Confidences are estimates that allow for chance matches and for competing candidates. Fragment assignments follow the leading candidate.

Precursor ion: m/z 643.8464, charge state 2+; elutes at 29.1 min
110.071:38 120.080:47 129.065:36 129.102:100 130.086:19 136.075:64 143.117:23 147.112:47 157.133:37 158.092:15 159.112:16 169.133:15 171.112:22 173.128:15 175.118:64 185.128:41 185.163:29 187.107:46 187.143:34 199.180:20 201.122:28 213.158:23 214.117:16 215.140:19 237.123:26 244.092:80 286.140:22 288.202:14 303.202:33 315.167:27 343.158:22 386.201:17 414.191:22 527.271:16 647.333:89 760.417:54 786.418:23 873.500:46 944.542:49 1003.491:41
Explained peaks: 147.112 = y1, 303.202 = y3, 647.333 = y7, 760.417 = y8, 873.500 = y9, 944.542 = y10, 129.065 = b2, 244.092 = b3, 343.158 = b4, 414.191 = b5, 129.102 = y1-H2O, 130.086 = y1-NH3, 315.167 = y7-H2O++, 386.201 = a5, 286.140 = internal ADV
Shortlist:
* GADVALIGTADGVK [fairly high]
Theoretical neutral mass: 1285.6878 Da
Bonds covered: 8 of 13
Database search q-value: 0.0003

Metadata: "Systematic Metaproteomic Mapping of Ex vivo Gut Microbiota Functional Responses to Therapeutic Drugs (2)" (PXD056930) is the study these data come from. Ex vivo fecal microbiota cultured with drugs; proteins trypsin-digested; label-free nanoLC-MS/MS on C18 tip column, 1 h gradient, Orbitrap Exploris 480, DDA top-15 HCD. Experimental condition: organism: human gut metagenome; material: feces (ex vivo cultured gut microbiota). Proteins were proteolysed with trypsin. MS2 spectra: HCD, acquired on Orbitrap Exploris 480.